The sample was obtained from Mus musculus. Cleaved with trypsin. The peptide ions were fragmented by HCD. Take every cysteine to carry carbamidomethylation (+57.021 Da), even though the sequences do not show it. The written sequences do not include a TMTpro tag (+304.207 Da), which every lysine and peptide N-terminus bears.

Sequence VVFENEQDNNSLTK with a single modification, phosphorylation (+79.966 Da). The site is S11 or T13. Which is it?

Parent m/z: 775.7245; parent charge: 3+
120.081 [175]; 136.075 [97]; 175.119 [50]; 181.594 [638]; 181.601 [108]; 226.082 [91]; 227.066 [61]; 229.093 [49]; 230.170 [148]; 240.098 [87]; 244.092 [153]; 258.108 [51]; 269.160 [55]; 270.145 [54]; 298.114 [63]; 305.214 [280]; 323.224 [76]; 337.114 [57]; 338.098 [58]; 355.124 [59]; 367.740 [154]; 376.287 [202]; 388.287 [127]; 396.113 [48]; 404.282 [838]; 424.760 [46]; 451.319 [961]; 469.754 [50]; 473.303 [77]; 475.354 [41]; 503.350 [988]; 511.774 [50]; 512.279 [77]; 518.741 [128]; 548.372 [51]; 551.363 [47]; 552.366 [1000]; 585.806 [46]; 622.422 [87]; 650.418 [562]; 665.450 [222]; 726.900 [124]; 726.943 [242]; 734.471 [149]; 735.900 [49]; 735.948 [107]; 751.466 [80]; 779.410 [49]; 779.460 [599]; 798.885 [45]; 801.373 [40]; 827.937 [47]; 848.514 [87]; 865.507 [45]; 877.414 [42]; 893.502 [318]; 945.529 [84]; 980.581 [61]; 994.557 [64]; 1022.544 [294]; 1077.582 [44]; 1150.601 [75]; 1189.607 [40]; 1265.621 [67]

The peptide is VVFENEQDNNS[Phospho]LTK, with the modification on S11. Compatible with y2+ at 552.366 and y3+ at 665.450: S11. Not compatible: T13.

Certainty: 99%
Interpreted peaks: 552.366: y2+ | 503.350: b2+ | 451.319: y1+ | 404.282: b1+ | 779.460: b4+ | 650.418: b3+ | 893.502: b5+ | 1022.544: b6+ | 305.214: tag ion | 665.450: y3+ | 376.287: a1+ | 120.081: immonium F | 367.740: y4-H3PO4++ | 244.092: int EN | 734.471: y4-H3PO4+ | 226.082: int EN-H2O | 240.098: int EQ-H2O | 622.422: a3+ | 848.514: y5-H3PO4+ | 751.466: a4+ | 1150.601: b7+ | 1265.621: b8+ | 994.557: a6+ | 258.108: int EQ | 229.093: int NN | 424.760: y5-H3PO4++ | 865.507: a5+ | 1077.582: y7-H3PO4+ | 475.354: a2+